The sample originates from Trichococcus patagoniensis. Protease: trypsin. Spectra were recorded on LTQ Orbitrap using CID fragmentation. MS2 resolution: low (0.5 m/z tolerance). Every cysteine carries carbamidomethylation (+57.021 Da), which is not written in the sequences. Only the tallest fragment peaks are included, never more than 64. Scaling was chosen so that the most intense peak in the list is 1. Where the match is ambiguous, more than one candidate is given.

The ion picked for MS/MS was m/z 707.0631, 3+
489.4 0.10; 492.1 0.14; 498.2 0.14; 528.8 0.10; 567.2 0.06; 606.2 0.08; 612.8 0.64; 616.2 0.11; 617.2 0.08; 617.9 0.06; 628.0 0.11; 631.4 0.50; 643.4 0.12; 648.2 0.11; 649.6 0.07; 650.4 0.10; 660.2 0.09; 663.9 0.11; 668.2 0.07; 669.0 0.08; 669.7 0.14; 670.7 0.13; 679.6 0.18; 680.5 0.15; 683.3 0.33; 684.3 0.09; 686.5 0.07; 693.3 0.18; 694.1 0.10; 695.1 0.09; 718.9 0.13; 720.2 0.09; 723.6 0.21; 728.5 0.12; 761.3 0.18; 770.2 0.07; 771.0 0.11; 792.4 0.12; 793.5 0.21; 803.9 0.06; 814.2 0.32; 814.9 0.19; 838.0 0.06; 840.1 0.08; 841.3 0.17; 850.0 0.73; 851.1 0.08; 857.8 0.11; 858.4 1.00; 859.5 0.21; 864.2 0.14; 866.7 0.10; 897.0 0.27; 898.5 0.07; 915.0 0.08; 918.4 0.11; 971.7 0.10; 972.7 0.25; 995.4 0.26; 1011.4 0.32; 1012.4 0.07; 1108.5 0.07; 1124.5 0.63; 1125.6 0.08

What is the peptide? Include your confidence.
1) LGLHASTLAFIHPSTGELVR | almost certain, 99%

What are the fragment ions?
mz,ion
492.1,b5
498.2,y4-H2O or y9 2+
567.2,y16 3+
612.8,y17 3+
631.4,b12 2+
663.9,y12 2+
720.2,y13 2+
723.6,b14 2+
761.3,y7
771.0,y14 2+
793.5,b8 or b16-H2O 2+
814.2,y15 2+
850.0,y16 2+
858.4,y8
859.5,y8 isotope
864.2,b9
918.4,y17 2+
995.4,y9
1011.4,b10
1012.4,b10 isotope
1108.5,y10
1124.5,b11
1125.6,b11 isotope